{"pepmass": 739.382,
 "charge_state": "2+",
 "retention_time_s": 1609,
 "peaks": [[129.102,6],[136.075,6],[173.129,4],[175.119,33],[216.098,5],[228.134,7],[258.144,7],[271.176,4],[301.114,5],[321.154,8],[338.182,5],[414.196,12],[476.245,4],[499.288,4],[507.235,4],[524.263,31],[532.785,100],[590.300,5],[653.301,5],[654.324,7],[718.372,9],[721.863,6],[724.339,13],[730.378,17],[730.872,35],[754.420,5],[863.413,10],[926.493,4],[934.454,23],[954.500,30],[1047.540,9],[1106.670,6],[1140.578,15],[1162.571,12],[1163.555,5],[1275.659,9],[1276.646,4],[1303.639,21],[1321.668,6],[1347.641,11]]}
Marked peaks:
175.12	y1
338.18	y2
524.26	y3
653.30	y4
724.34	y5
476.25	y7^2
532.79	y8^2
590.30	y9^2
654.32	y11^2
228.13	b3
414.20	b5
754.42	b8
954.50	b10
1140.58	b11
1303.64	b12
321.15	y2-NH3
507.24	y3-NH3
863.41	y6-NH3
934.45	y7-NH3
1047.54	y8-NH3
1162.57	y9-NH3
1347.64	y12-NH3
730.38	precursor-H2O^2
730.87	precursor-NH3^2
301.11	internal GGAD
136.08	Y immonium
Candidates:
- LGGADIARAEWYR, 99%
PTMs: none | Elemental formula: C66H100N20O19 | Explained intensity: 85% | Cleavages seen: 10 of 12 | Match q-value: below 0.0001 | Protein's organism: Akkermansia muciniphila

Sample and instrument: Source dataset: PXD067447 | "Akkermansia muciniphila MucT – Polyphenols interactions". The sample was prepared from Akkermansia muciniphila ATCC BAA-835. Experimental condition: strain: MucT (ATCC BAA-835); material: cells; medium: basal medium; treatment: vehicle control; time: 12 h. The proteins were cleaved with trypsin. MS instrument: Orbitrap Exploris 480 | fragmentation: HCD.